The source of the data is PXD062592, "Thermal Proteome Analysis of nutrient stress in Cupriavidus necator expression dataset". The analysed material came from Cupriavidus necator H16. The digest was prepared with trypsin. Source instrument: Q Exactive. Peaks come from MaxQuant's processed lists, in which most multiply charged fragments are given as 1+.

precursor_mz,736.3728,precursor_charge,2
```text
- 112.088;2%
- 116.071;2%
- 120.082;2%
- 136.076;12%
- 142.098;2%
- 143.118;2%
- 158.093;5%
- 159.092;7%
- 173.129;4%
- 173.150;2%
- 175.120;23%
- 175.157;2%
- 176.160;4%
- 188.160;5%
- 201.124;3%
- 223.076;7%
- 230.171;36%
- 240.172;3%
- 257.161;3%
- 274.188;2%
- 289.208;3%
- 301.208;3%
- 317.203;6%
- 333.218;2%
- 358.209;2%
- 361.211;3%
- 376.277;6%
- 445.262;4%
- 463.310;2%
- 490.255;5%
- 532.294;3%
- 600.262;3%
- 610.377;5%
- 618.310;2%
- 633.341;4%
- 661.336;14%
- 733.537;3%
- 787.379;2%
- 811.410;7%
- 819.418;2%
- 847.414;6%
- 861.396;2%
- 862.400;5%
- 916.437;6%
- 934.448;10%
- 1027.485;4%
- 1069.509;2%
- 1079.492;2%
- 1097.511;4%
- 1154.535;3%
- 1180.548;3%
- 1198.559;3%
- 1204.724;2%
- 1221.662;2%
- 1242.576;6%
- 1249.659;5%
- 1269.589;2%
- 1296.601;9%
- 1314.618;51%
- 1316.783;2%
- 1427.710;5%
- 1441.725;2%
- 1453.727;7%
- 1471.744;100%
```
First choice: [TMT6plex]-SQSEWSYTVR (confidence 99%)
Mods: a TMT 6/10/11-plex tag on the N-terminus
Share of listed intensity explained: 60%
Residues whose order the peaks leave open: none
Interpreted peaks:
175.120 → y1
274.188 → y2
811.410 → y6
1027.485 → y8
317.203 → b1
445.262 → b2
532.294 → b3
661.336 → b4
847.414 → b5
934.448 → b6
1097.511 → b7
1198.559 → b8
158.093 → y1-NH3
257.161 → y2-NH3
358.209 → y3-NH3
916.437 → b6-H2O
1079.492 → b7-H2O
1180.548 → b8-H2O
289.208 → a1
633.341 → a4
819.418 → a5
1471.744 → p
112.088 → R-NH3 immonium
136.076 → Y immonium
159.092 → W immonium
230.171 → cleaved tag